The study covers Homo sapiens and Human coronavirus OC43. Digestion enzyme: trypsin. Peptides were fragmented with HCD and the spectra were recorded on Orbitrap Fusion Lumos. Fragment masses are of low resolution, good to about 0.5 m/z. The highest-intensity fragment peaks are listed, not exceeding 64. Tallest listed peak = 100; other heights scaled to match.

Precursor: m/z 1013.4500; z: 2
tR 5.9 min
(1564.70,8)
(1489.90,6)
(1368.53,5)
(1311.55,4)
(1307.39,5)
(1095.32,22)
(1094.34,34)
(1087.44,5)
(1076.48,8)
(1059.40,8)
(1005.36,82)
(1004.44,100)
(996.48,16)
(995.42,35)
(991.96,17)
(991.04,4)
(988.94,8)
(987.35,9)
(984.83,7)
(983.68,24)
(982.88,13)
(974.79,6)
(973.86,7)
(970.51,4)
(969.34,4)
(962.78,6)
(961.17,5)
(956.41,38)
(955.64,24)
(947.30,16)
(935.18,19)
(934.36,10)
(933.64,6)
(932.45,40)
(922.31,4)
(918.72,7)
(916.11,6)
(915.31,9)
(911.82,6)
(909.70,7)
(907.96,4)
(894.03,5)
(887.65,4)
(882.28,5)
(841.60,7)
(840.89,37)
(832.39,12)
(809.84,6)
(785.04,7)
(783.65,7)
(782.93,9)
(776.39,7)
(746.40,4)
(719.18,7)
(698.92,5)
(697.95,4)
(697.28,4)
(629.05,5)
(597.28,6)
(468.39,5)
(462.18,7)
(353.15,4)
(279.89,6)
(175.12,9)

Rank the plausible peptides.
#1 DTENHTSHGDGRQEVTSR (prob. 99%)

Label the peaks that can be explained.
y1 (175.12) | y4 (462.18) | y6 (719.18) | y8 (932.45) | y15²⁺ (840.89) | y17²⁺ (956.41) | b5 (597.28) | b8 (922.31) | b10 (1094.34) | b12 (1307.39) | b14 (1564.70) | b14²⁺ (782.93) | y8-NH3 (915.31) | y10-NH3 (1087.44) | y12-NH3 (1311.55) | b10-H2O (1076.48) | parent-H2O²⁺ (1004.44) | y8+i (933.64) | b10+i (1095.32)

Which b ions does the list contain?
b5, b8, b10, b12 and b14.